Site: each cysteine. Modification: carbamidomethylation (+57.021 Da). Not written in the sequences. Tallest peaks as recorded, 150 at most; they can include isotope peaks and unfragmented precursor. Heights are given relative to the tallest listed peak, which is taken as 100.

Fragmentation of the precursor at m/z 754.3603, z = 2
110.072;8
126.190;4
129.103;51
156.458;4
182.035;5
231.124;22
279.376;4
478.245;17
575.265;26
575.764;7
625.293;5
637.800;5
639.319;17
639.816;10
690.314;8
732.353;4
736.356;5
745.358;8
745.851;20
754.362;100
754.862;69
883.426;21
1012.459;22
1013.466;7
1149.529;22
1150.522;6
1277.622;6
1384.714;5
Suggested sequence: TEKHESQRDYSK (prob. 0.90)
Calculated mass: 1506.7063 Da
Explained intensity: 86%
Bonds covered: 5 of 11
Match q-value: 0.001
From protein: Src substrate cortactin (CTTN, Q14247)
Organism: Homo sapiens
Measured neutral mass: 1506.706 Da
Residues the ladder does not order: T1-E2, S6-Y10, S11-K12
Peak assignments: 110.072: imm(H); 129.103: y1-H2O; 478.245: b4-H2O; 575.265: y9^2; 575.764: y9^2 isotope; 625.293: b5; 637.800: b10^2; 639.319: y10^2; 639.816: y10^2 isotope; 745.358: p-H2O^2; 745.851: p-NH3^2; 754.362: p^2; 754.862: p^2 isotope; 883.426: y7; 1012.459: y8; 1013.466: y8 isotope; 1149.529: y9; 1277.622: y10

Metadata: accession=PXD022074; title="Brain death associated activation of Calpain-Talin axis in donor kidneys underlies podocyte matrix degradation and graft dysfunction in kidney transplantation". The biological material was derived from Homo sapiens. Enzymatic digestion was performed using trypsin. The spectra were recorded on Q Exactive HF.